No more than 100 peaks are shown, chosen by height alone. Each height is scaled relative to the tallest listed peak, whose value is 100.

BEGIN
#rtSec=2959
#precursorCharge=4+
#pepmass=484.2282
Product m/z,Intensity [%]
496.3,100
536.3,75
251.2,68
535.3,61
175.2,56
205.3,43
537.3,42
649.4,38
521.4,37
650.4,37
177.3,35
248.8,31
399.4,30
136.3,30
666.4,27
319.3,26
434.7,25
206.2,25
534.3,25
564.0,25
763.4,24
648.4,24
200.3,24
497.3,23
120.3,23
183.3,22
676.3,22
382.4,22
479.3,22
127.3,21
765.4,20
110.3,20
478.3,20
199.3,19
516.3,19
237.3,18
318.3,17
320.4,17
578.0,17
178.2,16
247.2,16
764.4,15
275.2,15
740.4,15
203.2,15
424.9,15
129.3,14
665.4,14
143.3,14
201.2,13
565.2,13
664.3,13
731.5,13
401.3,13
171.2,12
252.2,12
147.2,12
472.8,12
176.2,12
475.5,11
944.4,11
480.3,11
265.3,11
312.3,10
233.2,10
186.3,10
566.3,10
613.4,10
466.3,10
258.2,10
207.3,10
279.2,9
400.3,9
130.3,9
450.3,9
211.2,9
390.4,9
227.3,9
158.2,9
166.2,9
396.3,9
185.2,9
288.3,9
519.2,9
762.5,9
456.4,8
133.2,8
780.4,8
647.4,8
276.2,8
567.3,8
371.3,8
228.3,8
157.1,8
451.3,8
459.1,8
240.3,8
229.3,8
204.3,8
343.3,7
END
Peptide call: DYFDHHEPIANVPSHR (confidence 99%)
Modified residues: none
Calculated monoisotopic mass: 1932.8867 Da
Mass error: -1.6 ppm
Share of listed intensity explained: 26%
Backbone bonds with an ion: 9 of 15
Peaks accounted for: 496.3 y(4); 251.2 a(2); 175.2 y(1); 521.4 b(8)²⁺; 248.8 y(4)²⁺; 399.4 y(3); 136.3 imm. Y; 497.3 y(4) M+1; 120.3 imm. F; 110.3 imm. H; 578.0 b(9)²⁺; 944.4 b(7); 312.3 y(2); 613.4 b(10)²⁺; 279.2 b(2); 400.3 y(3) M+1; 780.4 y(7)

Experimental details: Sample origin: Salmonella phage SPN3US. Conditions of this sample: material: cells; medium: M9CA medium with glucose. Cleaved with trypsin. Run on Orbitrap Fusion Lumos. Fragment m/z values are accurate only to about 0.5.